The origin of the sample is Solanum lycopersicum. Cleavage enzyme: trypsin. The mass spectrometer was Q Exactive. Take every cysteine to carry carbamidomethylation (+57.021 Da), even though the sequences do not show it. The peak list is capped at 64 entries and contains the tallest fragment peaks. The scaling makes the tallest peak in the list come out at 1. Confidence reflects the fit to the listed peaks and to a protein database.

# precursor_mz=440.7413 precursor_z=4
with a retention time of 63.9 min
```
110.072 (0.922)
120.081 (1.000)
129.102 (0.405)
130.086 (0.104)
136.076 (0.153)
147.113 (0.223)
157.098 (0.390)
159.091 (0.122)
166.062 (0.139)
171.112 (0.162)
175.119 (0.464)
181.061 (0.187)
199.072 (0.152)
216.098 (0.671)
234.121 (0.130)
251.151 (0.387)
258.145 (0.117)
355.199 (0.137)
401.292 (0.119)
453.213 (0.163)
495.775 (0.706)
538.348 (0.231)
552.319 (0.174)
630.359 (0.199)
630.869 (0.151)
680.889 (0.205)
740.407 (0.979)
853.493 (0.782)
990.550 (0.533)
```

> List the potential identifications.
SQSPTGVIHLSDHLLR
Conf.: 99%

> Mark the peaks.
110.072 (immonium H) | 129.102 (GV-CO internal) | 157.098 (GV internal) | 175.119 (y1) | 199.072 (b2-NH3) | 216.098 (b2) | 251.151 (IH internal) | 258.145 (TGV internal) | 355.199 (PTGV internal) | 401.292 (y3) | 453.213 (HLSD internal) | 495.775 (y8^2+) | 538.348 (y4) | 552.319 (y9^2+) | 630.359 (y11^2+) | 680.889 (y12^2+) | 740.407 (y6) | 853.493 (y7) | 990.550 (y8)

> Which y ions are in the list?
y1, y3, y4, y6, y7, y8, y9, y11 and y12.

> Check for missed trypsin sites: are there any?
Count: 0.

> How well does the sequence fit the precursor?
By calculation the m/z is 440.7417, which means an error of -0.9 ppm.

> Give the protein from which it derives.
Dolichyl-diphosphooligosaccharide--protein glycosyltransferase subunit 3B (LOC101256748, A0A3Q7FFF4), residues 40 to 55.